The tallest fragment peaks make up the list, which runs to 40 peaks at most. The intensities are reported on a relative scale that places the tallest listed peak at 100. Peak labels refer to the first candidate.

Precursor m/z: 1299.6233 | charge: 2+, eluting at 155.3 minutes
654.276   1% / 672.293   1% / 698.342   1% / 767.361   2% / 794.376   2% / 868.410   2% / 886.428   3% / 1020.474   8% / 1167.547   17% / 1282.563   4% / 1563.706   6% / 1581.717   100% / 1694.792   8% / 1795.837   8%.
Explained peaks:
  672.293 b8-H2O
  794.376 y6
  886.428 b10-H2O
  1020.474 y8
  1167.547 y9
  1282.563 y10
  1563.706 y13-H2O
  1581.717 y13
  1694.792 y14
  1795.837 y15
Proposed peptide: ATSGNASTLTIPTTDFPESEQQFR
Confidence: strong
Other contenders: none
Modified residues: none; Backbone bonds with an ion: 7 of 23; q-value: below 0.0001; Observed mass: 2597.232 Da; Order taken from the database: A1-L9, P12-T14, P17-E18, S19-R24

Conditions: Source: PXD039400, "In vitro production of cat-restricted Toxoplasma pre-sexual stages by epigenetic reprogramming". Organisms in this study: Homo sapiens and Toxoplasma gondii RH. Conditions of this sample: strain: RH AP2XII-1 mAID / AP2XI-2 mAID; material: infected human foreskin fibroblast cells; genotype: AP2XII-1 and AP2XI-2 conditional double knockdown (auxin-inducible degron); treatment: indole-3-acetic acid (AP2 depletion); time: 48 h; medium: DMEM with 10% fetal bovine serum. Proteolytic enzyme: trypsin. Note that the instrument was Q Exactive HF.